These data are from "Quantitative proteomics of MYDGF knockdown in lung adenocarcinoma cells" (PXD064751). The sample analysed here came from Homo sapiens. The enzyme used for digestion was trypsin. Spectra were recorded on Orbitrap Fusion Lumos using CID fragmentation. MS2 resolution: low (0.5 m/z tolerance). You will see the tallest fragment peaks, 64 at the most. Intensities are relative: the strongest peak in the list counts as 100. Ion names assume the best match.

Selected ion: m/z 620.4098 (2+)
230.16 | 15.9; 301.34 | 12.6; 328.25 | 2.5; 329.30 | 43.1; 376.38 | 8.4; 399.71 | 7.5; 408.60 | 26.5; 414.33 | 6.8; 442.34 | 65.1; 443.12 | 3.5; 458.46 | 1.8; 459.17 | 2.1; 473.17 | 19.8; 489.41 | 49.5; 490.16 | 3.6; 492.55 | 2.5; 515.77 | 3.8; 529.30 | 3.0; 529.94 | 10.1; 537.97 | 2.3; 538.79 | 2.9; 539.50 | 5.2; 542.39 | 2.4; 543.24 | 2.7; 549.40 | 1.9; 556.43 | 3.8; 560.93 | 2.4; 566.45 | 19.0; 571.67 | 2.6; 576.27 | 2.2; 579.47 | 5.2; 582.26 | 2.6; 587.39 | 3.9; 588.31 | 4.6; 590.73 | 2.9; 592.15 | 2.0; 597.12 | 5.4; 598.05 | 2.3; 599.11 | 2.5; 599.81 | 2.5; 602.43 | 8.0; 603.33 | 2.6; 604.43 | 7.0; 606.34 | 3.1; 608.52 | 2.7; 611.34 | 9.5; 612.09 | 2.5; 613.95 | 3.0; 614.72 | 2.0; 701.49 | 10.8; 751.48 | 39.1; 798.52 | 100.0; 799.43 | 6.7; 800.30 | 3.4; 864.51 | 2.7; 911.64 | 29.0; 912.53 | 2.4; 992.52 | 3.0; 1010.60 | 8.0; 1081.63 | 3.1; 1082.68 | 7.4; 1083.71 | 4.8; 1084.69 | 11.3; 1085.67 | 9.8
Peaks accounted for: 376.38 = y1, 489.41 = y2, 604.43 = y3, 701.49 = y4, 798.52 = y5, 911.64 = y6, 329.30 = b1, 442.34 = b2, 539.50 = b3, 751.48 = b5, 864.51 = b6, 587.39 = y3-NH3, 301.34 = a1, 414.33 = a2, 608.52 = a4, 611.34 = p-H2O(2+), 799.43 = y5 M+1, 912.53 = y6 M+1
Proposed sequence: [TMT6plex]-VLPPDLK[TMT6plex] (firm)
Modifications: a TMT 6/10/11-plex tag on the N-terminus and a TMT 6/10/11-plex tag on K7 | Elemental formula: C53[13C]8H104N10[15N]2O14 | Calculated monoisotopic mass: 1238.8004 Da | Bond coverage: 6 of 6 | Protein match: Succinate dehydrogenase assembly factor 3, mitochondrial (SDHAF3, Q9NRP4) | Residues: 22-28 | Organism: Homo sapiens